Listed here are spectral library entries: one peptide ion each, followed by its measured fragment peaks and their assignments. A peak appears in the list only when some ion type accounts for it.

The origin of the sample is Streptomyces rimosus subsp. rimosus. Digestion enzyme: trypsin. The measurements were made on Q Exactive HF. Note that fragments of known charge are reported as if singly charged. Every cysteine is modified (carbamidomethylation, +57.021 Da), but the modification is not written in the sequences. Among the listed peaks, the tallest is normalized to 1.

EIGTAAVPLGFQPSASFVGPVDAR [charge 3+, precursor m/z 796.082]
167.081 (rel. 0.07) internal PS-H2O,
169.134 (rel. 0.09) internal VP-CO,
171.113 (rel. 0.11) internal IG,
175.120 (rel. 0.34) y1,
183.150 (rel. 0.13) internal PL-CO,
185.092 (rel. 0.07) internal PS,
187.071 (rel. 0.07) internal DA,
197.129 (rel. 0.16) internal VP,
211.145 (rel. 0.08) internal PL,
215.140 (rel. 0.17) a2,
242.150 (rel. 0.14) internal AAV,
243.134 (rel. 0.10) b2,
246.157 (rel. 0.41) y2,
268.166 (rel. 0.14) internal AVP,
276.136 (rel. 0.08) internal FQ,
286.141 (rel. 0.07) internal VDA,
300.154 (rel. 0.12) b3,
312.155 (rel. 0.07) internal PVD,
454.231 (rel. 0.09) b5-H2O,
525.270 (rel. 0.21) b6-H2O,
543.292 (rel. 0.40) internal PLGFQ,
557.310 (rel. 0.13) y5,
614.328 (rel. 0.68) y6,
624.334 (rel. 0.14) b7-H2O,
642.349 (rel. 0.16) b7,
713.400 (rel. 0.38) y7,
860.460 (rel. 0.10) y8,
947.499 (rel. 0.31) y9,
1018.533 (rel. 0.13) y10,
1105.561 (rel. 0.10) y11,
1184.628 (rel. 0.09) b12,
1202.621 (rel. 1.00) y12
Confidence in the match: almost certain

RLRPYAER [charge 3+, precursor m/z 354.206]
84.045 (rel. 0.03) E-H2O immonium,
86.097 (rel. 0.17) L/I immonium,
102.056 (rel. 0.03) E immonium,
112.088 (rel. 0.09) R-NH3 immonium,
127.087 (rel. 0.02) b2-NH3++,
136.076 (rel. 0.10) Y immonium,
158.093 (rel. 0.03) y1-NH3,
175.119 (rel. 0.20) y1,
213.651 (rel. 0.06) b3++,
270.193 (rel. 0.04) b2,
375.199 (rel. 0.11) y3,
409.269 (rel. 0.13) b3-NH3,
538.262 (rel. 0.07) y4,
635.316 (rel. 0.17) y5,
729.454 (rel. 0.05) a6,
757.449 (rel. 0.02) b6,
791.420 (rel. 0.02) y6,
858.498 (rel. 0.06) a7,
886.490 (rel. 0.08) b7,
904.502 (rel. 0.18) y7,
1060.603 (rel. 1.00) parent
Confidence in the match: almost certain

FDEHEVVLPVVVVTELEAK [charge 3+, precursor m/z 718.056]
169.134 (rel. 0.23) internal PV-CO,
171.150 (rel. 0.14) internal VV-CO,
197.129 (rel. 0.23) internal PV,
199.145 (rel. 0.09) internal VV,
201.124 (rel. 0.05) y2-NH3,
218.151 (rel. 0.12) y2,
231.098 (rel. 0.06) internal TE,
243.134 (rel. 0.04) internal EL,
296.198 (rel. 0.14) internal PVV,
329.184 (rel. 0.07) y3-H2O,
344.182 (rel. 0.05) internal TEL,
347.195 (rel. 0.08) y3,
395.266 (rel. 0.05) internal PVVV,
429.237 (rel. 0.04) internal VVTE,
460.279 (rel. 0.13) y4,
473.223 (rel. 0.06) internal TELE,
529.203 (rel. 0.04) b4,
572.295 (rel. 0.06) y5-NH3,
589.322 (rel. 0.11) y5,
658.247 (rel. 0.24) b5,
690.368 (rel. 0.51) y6,
729.318 (rel. 0.08) a6,
757.315 (rel. 0.43) b6,
789.437 (rel. 0.62) y7,
856.384 (rel. 0.72) b7,
888.503 (rel. 0.50) y8,
941.476 (rel. 0.11) a8,
951.460 (rel. 0.05) b8-H2O,
969.469 (rel. 1.00) b8,
987.574 (rel. 0.41) y9,
1066.523 (rel. 0.35) b9,
1086.643 (rel. 0.08) y10,
1165.592 (rel. 0.38) b10,
1183.694 (rel. 0.10) y11,
1264.660 (rel. 0.14) b11
Confidence in the match: almost certain